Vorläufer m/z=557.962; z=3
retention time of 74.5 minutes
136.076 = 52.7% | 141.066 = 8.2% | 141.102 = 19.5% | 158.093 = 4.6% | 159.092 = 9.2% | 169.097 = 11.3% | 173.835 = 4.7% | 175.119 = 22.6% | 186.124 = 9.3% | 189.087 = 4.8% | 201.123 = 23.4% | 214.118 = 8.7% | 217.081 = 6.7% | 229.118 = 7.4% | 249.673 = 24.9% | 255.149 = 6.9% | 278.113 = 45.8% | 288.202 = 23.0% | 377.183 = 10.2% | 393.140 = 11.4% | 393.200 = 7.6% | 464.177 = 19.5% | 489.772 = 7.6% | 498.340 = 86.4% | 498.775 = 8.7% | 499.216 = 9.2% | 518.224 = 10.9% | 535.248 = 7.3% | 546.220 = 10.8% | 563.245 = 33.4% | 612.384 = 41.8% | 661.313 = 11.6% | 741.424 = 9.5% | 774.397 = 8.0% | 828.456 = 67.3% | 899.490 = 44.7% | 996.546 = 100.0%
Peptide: ADYNVLPASENPLLR
Match confidence: 99%
Modifications: none
Theoretical neutral mass: 1670.8628 Da
Explained intensity: 88%
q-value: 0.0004
Measured neutral mass: 1670.864 Da
Order taken from the database: A1-N4, P12-L13
Ion assignments: 136.08 [immonium Y] | 141.10 [internal PA-CO] | 158.09 [y1-NH3] | 169.10 [internal PA] | 175.12 [y1] | 186.12 [internal NV-CO] | 189.09 [internal SE-CO] | 214.12 [internal NV] | 217.08 [internal SE] | 249.67 [y4 2+] | 278.11 [internal YN] | 288.20 [y2] | 377.18 [internal YNV] | 393.14 [internal DYN] | 464.18 [b4] | 489.77 [y9-H2O 2+] | 498.34 [y4] | 498.78 [y9 2+] | 499.22 [internal PASEN] | 535.25 [a5] | 546.22 [b5-NH3] | 563.25 [b5] | 612.38 [y5] | 741.42 [y6] | 828.46 [y7] | 899.49 [y8] | 996.55 [y9]

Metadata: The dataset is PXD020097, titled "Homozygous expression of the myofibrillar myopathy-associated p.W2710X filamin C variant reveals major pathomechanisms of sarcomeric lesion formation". Biological source: Mus musculus. Recorded for this sample: material: soleus muscle fiber sarcoplasm, laser-microdissected; extract: tryptic digest. Proteins were cut into peptides with trypsin. MS/MS acquired on Q Exactive.